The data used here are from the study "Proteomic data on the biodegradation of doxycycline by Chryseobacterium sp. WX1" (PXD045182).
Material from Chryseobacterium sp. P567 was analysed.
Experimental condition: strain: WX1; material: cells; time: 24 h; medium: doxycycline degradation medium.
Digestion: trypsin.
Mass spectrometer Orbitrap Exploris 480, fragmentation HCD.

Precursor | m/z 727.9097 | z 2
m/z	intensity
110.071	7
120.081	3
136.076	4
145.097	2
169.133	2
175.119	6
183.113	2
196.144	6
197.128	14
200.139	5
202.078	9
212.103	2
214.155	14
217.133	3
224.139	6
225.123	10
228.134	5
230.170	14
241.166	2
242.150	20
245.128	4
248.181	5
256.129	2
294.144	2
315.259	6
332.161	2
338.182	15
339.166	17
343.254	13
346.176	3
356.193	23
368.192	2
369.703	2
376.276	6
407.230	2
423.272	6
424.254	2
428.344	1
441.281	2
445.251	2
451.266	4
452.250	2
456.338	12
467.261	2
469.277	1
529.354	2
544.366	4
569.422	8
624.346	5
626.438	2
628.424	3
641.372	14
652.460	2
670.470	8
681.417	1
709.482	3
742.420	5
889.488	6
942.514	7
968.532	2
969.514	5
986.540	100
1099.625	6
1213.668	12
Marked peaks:
m/z 175.119: y1 +R
m/z 445.251: y4 +GNV
m/z 641.372: y6 +PV
m/z 742.420: y7 +T
m/z 889.488: y8 +F
m/z 986.540: y9 +P
m/z 1099.625: y10 +I
m/z 1213.668: y11 +N
m/z 242.150: b2 +QL
m/z 356.193: b3 +N
m/z 469.277: b4 +I
m/z 624.346: y6-NH3
m/z 968.532: y9-H2O
m/z 969.514: y9-NH3
m/z 224.139: b2-H2O
m/z 225.123: b2-NH3
m/z 338.182: b3-H2O
m/z 339.166: b3-NH3
m/z 451.266: b4-H2O
m/z 452.250: b4-NH3
m/z 214.155: a2
m/z 441.281: a4
m/z 169.133: internal-PV-CO
m/z 197.128: internal-PV
m/z 200.139: internal-LN-CO
m/z 217.133: internal-PF-CO
m/z 228.134: internal-LN
m/z 245.128: internal-PF
m/z 346.176: internal-PFT
m/z 368.192: internal-PVGN
m/z 467.261: internal-PVGNV
m/z 120.081: imm. F
What it could be: {"QLNIPFTPVGNVR": "very strong"}
Modifications: none; Monoisotopic mass: 1453.8041 Da; Error: +0.5 ppm; Explained intensity: 68%; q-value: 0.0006; Observed mass: 1453.805 Da